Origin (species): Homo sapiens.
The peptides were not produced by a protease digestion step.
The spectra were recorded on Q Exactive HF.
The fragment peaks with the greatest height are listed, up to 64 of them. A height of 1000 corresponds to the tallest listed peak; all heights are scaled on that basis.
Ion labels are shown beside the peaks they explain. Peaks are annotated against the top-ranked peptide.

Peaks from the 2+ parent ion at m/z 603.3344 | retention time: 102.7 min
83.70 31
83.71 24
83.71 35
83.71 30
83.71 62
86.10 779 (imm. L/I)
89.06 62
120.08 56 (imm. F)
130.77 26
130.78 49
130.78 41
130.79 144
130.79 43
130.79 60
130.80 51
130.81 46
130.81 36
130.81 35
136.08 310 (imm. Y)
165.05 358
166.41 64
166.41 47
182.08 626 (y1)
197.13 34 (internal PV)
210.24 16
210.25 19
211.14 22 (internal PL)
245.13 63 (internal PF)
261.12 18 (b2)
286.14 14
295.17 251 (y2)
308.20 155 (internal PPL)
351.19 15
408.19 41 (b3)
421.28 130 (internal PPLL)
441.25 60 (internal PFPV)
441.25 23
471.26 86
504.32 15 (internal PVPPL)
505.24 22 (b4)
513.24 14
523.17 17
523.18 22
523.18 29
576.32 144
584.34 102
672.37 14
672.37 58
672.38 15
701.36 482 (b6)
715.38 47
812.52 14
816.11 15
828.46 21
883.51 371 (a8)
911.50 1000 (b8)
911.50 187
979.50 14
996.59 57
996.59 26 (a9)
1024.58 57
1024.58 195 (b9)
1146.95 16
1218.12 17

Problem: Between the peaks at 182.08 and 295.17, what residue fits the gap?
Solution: The gap is 113.09, which matches leucine or isoleucine (L/I), residue mass 113.08.

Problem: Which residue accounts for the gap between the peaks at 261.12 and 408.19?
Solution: Observed difference: 147.07. Matching residue: phenylalanine (F). Residue mass: 147.07.

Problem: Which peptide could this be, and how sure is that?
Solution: YPFPVPPLLY, probability 99%

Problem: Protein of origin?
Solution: Double-stranded RNA-binding protein Staufen homolog 1 (STAU1, O95793), residues 118 to 127.

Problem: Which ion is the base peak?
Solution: The annotation at m/z 911.50 is b8, which stands for the first 8 residues (YPFPVPPL), charge 1+.

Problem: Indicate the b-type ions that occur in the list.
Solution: b2, b3, b4, b6, b8 and b9.